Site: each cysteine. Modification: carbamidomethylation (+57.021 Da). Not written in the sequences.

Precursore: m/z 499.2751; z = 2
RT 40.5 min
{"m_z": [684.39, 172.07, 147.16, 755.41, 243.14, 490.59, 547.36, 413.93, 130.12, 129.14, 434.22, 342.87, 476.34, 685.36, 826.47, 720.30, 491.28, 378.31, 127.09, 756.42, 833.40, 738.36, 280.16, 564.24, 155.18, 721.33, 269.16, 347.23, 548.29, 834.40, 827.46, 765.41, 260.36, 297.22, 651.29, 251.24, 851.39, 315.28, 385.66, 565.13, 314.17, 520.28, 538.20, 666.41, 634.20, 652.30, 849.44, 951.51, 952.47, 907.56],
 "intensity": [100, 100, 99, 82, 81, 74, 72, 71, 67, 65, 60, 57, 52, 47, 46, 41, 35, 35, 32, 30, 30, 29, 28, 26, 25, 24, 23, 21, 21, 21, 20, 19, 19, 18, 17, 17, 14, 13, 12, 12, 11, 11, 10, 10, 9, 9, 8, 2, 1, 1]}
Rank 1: GNAAHLSSIK 0.99
PTMs: none
Elemental formula: C42H72N14O14
Calculated mass: 996.5352 Da
Precursor mass error: +0.4 ppm
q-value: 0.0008
Source protein: Vitellogenin 3, phosvitinless isoform X1 (vtg3, A0AC58GPD5)
Residues: 497-506
Specificity: one end was not made by the enzyme
Peaks accounted for: y1-H2O 129.14, y1 147.16, b2-NH3 155.18, b2 172.07, b3 243.14, y2 260.36, b4-NH3 297.22, b4 314.17, y6++ 342.87, y3 347.23, y7++ 378.31, y8++ 413.93, y4 434.22, p-H2O++ 490.59, y5 547.36, y5 M+1 548.29, b6 564.24, b6 M+1 565.13, b7-NH3 634.20, b7 651.29, b7 M+1 652.30, y6-H2O 666.41, y6 684.39, y6 M+1 685.36, b8-H2O 720.30, b8 738.36, y7 755.41, y7 M+1 756.42, y8 826.47, y8 M+1 827.46, b9-H2O 833.40, b9 851.39

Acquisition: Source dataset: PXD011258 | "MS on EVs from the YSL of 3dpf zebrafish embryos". organism=Danio rerio. The study characterises extracellular vesicles (exosomes) in zebrafish using CD63-pHluorin as a marker. EVs from cultured zebrafish fibroblasts were profiled first. Then EVs from dissociated 3 dpf embryos expressing CD63-pHluorin in the yolk syncytial layer were enriched by GFP-trap and compared with a background pull-down from non-expressing control embryos. The protein sample was treated with trypsin for digestion. Instrument: LTQ Orbitrap, HCD. The fragment scans are low resolution (about ±0.5 m/z).